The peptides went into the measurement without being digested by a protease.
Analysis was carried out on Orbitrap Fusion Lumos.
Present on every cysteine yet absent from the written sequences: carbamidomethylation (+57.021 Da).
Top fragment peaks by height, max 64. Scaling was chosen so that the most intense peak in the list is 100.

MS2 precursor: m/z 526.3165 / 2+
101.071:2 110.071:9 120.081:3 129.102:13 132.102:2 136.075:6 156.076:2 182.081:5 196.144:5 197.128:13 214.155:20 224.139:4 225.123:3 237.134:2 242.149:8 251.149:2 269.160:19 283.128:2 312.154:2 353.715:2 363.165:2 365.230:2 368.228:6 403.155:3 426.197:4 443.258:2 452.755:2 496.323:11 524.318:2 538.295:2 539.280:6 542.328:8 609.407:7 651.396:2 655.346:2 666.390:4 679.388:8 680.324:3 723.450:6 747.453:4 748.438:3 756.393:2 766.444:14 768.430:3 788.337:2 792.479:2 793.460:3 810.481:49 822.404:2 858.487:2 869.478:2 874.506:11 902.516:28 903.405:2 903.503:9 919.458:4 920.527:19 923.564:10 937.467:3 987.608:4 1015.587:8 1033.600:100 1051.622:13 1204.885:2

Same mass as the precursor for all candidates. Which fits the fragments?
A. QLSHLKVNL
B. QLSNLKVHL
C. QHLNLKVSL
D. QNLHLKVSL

The peptide is QLSNLKVHL (B). b and y ion matches: 6 for A, 10 for B, 3 for C and 3 for D.

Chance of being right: 99%
Fragment annotation: y1 (132.102), y2 (269.160), y3 (368.228), y4 (496.323), y5 (609.407), y6 (723.450), y7 (810.481), y8 (923.564), b2 (242.149), b8 (920.527), y2-H2O (251.149), y6-NH3++ (353.715), y7-NH3 (793.460), b2-H2O (224.139), b2-NH3 (225.123), b3-NH3 (312.154), b4-NH3 (426.197), b5-H2O (538.295), b5-NH3 (539.280), b6-H2O (666.390), b7-NH3 (766.444), b8-H2O (902.516), b8-NH3 (903.503), a1 (101.071), a2 (214.155), precursor (1051.622), int VH (237.134), int KVH (365.230), int SNLK (443.258), Imm-H (110.071)